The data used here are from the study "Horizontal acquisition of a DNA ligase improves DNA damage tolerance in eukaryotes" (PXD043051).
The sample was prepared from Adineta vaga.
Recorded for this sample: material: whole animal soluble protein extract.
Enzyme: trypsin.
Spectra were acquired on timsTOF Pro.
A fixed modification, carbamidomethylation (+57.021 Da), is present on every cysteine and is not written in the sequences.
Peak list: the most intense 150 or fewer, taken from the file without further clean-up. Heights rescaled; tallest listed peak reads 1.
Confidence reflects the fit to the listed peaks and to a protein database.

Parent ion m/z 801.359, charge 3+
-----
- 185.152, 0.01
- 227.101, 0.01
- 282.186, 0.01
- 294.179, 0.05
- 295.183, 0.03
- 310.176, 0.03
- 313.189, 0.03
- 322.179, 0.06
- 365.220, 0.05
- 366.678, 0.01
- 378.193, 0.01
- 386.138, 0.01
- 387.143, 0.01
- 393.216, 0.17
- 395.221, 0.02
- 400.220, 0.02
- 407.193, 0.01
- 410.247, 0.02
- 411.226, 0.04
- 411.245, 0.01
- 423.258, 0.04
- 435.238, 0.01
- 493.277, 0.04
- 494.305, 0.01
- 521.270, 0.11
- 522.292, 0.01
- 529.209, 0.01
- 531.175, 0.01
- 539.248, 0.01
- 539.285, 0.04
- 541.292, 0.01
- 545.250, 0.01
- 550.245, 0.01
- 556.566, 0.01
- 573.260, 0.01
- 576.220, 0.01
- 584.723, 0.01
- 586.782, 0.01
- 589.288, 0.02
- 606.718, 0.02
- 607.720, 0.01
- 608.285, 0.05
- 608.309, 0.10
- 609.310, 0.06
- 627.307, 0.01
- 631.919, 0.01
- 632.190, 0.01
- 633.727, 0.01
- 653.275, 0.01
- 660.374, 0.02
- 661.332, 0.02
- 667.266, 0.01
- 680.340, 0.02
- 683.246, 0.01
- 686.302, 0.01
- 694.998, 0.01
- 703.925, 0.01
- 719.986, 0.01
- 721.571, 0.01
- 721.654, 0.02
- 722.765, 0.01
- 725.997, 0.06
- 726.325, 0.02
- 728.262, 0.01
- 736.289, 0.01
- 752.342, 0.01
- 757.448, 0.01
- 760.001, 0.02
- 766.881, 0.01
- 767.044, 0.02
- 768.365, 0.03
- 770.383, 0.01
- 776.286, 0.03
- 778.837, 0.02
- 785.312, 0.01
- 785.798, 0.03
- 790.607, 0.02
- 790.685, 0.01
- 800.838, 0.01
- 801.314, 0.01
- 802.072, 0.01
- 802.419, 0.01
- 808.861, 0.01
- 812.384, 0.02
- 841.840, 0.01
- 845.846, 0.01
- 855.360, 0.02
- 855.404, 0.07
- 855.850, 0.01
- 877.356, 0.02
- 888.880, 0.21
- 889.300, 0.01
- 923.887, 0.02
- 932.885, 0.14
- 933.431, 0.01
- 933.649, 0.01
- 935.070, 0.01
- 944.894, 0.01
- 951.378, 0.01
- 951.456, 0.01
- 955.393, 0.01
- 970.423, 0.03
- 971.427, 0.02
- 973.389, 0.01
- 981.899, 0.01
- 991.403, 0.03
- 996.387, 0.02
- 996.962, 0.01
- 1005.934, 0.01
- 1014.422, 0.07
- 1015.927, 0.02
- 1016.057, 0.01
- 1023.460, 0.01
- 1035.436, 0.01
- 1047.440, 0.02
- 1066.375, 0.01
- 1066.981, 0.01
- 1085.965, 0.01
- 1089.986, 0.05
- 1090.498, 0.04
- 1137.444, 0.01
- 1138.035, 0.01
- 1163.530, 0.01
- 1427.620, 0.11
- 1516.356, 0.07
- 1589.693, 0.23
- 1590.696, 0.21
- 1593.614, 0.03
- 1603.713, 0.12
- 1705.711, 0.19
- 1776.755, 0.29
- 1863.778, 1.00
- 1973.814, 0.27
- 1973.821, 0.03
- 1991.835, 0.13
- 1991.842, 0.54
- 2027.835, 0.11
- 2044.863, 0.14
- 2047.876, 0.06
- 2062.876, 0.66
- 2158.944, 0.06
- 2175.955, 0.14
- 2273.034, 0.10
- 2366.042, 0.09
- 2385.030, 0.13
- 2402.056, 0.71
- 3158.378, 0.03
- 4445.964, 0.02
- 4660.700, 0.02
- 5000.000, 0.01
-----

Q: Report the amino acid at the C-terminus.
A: It is lysine (K).

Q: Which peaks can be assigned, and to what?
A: 310.176 [y2 +YK] | 423.258 [y3 +L] | 494.305 [y4 +A] | 768.365 [y6 +CN] | 855.404 [y7 +S] | 970.423 [y8 +D] | 550.245 [y9²⁺ +E] | 1427.620 [y12 +GRD] | 1705.711 [y14 +DY] | 1776.755 [y15 +A] | 888.880 [y15²⁺] | 1863.778 [y16 +S] | 1991.842 [y17 +Q] | 2062.876 [y18 +A] | 2175.955 [y19 +I] | 725.997 [y19³⁺] | 2273.034 [y20 +P] | 227.101 [b2 +EP] | 411.226 [b4 +IA] | 539.285 [b5 +Q] | 812.384 [b8 +SAD] | 923.887 [y16-NH3²⁺] | 1973.821 [y17-H2O] | 2044.863 [y18-H2O] | 2158.944 [y19-NH3] | 322.179 [b3-H2O] | 393.216 [b4-H2O] | 521.270 [b5-H2O] | 608.309 [b6-H2O] | 808.861 [b15-H2O²⁺] | 981.899 [b18-NH3²⁺] | 2402.056 [precursor] | 313.189 [internal IAQ] | 400.220 [internal IAQS] | 609.310 [b6-H2O M+1] | 726.325 [y19³⁺ M+1] | 971.427 [y8 M+1]

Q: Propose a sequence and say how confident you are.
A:
1. EPIAQSADYGRDEDSCNALYK | 0.99